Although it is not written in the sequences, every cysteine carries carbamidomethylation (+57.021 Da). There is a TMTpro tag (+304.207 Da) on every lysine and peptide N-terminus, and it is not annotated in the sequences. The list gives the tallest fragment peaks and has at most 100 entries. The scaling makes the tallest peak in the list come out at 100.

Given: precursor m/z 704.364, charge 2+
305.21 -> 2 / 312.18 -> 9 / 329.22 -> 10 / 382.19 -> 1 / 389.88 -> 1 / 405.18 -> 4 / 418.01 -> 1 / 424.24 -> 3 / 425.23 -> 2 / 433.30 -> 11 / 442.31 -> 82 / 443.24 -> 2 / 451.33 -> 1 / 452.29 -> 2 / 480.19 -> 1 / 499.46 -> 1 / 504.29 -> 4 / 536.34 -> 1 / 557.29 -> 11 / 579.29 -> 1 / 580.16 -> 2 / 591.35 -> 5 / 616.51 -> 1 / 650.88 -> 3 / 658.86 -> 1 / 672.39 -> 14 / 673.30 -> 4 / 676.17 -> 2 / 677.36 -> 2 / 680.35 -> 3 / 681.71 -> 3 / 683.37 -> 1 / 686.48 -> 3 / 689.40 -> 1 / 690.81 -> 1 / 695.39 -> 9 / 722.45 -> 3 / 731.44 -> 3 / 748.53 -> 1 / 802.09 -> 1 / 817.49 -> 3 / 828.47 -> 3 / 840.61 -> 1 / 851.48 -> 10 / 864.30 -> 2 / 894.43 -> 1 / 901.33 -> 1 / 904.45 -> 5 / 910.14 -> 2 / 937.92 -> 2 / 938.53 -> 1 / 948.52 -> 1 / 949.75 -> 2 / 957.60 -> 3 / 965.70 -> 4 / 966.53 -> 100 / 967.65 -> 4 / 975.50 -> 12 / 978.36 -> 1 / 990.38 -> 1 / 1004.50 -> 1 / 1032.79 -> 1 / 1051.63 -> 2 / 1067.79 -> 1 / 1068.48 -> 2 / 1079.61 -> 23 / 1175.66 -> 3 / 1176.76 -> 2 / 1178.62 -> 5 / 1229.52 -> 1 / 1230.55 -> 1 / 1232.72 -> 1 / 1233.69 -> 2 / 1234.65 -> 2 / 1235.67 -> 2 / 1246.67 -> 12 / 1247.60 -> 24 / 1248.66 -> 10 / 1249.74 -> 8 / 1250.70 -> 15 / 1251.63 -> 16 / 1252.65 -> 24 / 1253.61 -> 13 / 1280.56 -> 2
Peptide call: QASMEDIPGR (confident)
Modifications: only the fixed ones | Monoisotopic mass: 1406.7149 Da | Intensity explained: 58% | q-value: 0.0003
Annotated peaks:
mz,ion
312.18,y3-17
329.22,y3
405.18,a1
424.24,y4-18
433.30,b1
442.31,y4
443.24,y4 isotope
504.29,b2
557.29,y5
591.35,b3
686.48,y6
695.39,precursor-18^2+
722.45,b4
817.49,y7
851.48,b5
904.45,y8
957.60,y9-18
966.53,b6
967.65,b6 isotope
975.50,y9
1079.61,b7
1233.69,b9
1234.65,b9 isotope

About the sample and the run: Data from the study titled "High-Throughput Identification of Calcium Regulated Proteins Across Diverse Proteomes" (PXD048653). The material is from Homo sapiens. Proteome integral solubility alteration (PISA) thermal stability assays were used to find proteins whose thermostability changes with calcium, across human cell lysate, yeast lysate and mouse mitochondria. In these runs, HEK293T lysates treated with EGTA, calcium, magnesium or calcium plus magnesium were heated over a 42-62 °C gradient, and the soluble fractions were TMTpro-multiplexed and fractionated. Conditions of this sample: strain: HEK293T; material: cell lysate, soluble fraction after heating; treatment: thermal gradient 42-62 °C (PISA); fraction: 3. Proteins were proteolysed with trypsin. Fragmentation was carried out by CID, with Orbitrap Eclipse as the instrument. Fragment masses are of low resolution, good to about 0.5 m/z.